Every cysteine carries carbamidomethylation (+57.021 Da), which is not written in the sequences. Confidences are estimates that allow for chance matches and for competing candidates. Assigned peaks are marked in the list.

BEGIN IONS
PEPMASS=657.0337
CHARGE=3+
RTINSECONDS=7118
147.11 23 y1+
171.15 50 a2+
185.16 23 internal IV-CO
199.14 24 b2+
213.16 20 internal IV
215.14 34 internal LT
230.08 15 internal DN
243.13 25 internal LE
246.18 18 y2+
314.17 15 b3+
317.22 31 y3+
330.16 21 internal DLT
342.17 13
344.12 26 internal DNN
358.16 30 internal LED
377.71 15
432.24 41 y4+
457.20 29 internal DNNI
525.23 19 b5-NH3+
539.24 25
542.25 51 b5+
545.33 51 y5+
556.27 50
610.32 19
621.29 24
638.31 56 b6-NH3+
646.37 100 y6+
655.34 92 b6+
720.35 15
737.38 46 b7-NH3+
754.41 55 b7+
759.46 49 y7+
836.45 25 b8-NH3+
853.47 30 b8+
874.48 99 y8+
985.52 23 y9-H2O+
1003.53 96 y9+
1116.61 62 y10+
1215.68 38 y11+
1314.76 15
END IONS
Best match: VVDNNIVVLEDLTLDAVK
Probability correct: 0.99
Mods: none | Elemental formula: C87H149N21O30 | Calculated monoisotopic mass: 1968.0779 Da | Precursor mass error: +0.7 ppm | Matched intensity: 88% | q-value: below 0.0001 | Protein: Large ribosomal subunit protein uL4 (rplD, A0ABM5M3N9) | Location: 118-135 | Residues whose order the peaks leave open: none

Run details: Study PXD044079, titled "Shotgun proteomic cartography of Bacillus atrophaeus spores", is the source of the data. Sample origin: Bacillus atrophaeus ATCC 9372. The protein sample was treated with trypsin for digestion. The measurements were made on Q Exactive HF.